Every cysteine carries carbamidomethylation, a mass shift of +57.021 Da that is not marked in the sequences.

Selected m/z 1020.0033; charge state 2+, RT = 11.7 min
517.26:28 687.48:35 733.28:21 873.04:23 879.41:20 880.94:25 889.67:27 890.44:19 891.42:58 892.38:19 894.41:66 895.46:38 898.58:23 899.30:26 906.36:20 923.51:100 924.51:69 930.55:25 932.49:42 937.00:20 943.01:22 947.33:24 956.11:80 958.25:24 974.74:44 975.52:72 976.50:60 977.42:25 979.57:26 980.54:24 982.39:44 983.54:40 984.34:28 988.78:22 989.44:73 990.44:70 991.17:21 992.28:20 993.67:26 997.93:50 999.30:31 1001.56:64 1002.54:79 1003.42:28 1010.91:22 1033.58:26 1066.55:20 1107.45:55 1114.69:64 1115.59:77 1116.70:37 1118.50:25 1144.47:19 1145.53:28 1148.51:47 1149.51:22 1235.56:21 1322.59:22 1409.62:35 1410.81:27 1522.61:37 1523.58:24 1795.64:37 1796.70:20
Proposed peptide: KLQEMSSKTDSATDTTAPK
Reliability: 0.99
PTMs: none
Calculated monoisotopic mass: 2037.9888 Da
Explained intensity: 29%
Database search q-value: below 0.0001
Protein match: Fatty acid synthase (Fasn, P19096)
Residues: 2180-2198
Taxon: Mus musculus
Matched peaks: {"956.11": "y18²⁺", "891.42": "y9", "1107.45": "y11", "1148.51": "b10", "932.49": "b8", "1795.64": "b17", "1522.61": "b14", "1409.62": "y14", "517.26": "y5", "1410.81": "y14 isotope", "899.30": "y17²⁺", "1033.58": "b9", "1523.58": "b14 isotope", "898.58": "b17²⁺", "1322.59": "y13", "1149.51": "b10 isotope", "1010.91": "precursor-H2O²⁺", "1235.56": "y12 or b11", "733.28": "y7", "1796.70": "b17 isotope", "892.38": "y9 isotope"}

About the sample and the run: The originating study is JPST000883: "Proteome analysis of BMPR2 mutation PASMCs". The sample was sourced from Mus musculus. Conditions of this sample: material: pulmonary artery smooth muscle cells; treatment: hypoxia. Proteolysis: trypsin. Measurements were performed with Orbitrap Fusion ETD as the instrument. Expect fragment mass errors of up to 0.5 m/z.